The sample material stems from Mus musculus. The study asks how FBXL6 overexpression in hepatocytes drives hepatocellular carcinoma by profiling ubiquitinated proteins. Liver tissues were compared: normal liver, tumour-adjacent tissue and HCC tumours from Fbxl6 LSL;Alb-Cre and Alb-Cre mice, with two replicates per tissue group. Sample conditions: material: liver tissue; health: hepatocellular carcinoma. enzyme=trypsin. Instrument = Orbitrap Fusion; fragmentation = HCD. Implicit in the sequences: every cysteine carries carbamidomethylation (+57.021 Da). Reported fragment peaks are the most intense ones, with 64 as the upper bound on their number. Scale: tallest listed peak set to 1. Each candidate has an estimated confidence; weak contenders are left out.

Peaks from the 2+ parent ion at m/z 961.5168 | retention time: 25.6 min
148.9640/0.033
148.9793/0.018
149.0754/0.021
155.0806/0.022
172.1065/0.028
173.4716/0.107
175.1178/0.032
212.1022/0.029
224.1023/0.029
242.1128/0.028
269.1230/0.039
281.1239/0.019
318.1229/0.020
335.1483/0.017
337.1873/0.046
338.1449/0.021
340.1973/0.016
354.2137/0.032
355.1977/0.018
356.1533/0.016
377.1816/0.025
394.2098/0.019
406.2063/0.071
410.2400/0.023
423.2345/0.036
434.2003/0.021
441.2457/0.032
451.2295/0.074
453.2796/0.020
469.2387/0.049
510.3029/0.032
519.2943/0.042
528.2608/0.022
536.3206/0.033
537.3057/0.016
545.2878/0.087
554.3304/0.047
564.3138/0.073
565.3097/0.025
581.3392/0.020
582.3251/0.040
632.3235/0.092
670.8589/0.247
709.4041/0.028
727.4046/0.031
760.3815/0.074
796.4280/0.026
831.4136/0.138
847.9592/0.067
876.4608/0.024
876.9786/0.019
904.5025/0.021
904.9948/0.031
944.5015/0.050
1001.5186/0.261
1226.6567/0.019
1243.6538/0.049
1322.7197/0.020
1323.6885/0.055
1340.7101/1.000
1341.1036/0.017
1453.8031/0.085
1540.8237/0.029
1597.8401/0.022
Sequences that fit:
- LGGPGSLPK(gg)GLAQSPLCR, confident
Mods: a diglycine remnant of ubiquitin on K9
Formula: C82H140N26O25S
Precursor mass error: -0.7 ppm
Explained intensity: 80%
Backbone bonds with an ion: 15 of 17
Species: Mus musculus
Precursor neutral mass: 1921.019 Da
What each peak is: 175.1178 = y1, 335.1483 = y2, 545.2878 = y4, 632.3235 = y5, 760.3815 = y6, 831.4136 = y7, 944.5015 = y8, 1001.5186 = y9, 1243.6538 = y10, 1340.7101 = y11, 670.8589 = y11++, 1453.8031 = y12, 727.4046 = y12++, 1540.8237 = y13, 1597.8401 = y14, 847.9592 = y15++, 876.4608 = y16++, 469.2387 = b6, 582.3251 = b7, 318.1229 = y2-NH3, 528.2608 = y4-NH3, 1322.7197 = y11-H2O, 1323.6885 = y11-NH3, 451.2295 = b6-H2O, 564.3138 = b7-H2O, 904.5025 = b9-NH3, 537.3057 = b11-H2O++, 441.2457 = a6, 554.3304 = a7, 155.0806 = int GP, 212.1022 = int GGP, 224.1023 = int PGS-H2O, 242.1128 = int PGS, 269.1230 = int GGPG, 340.1973 = int PK(gg), 355.1977 = int PGSL, 453.2796 = int LPK(gg), 510.3029 = int LPK(gg)G, 581.3392 = int PK(gg)GLA, 709.4041 = int PK(gg)GLAQ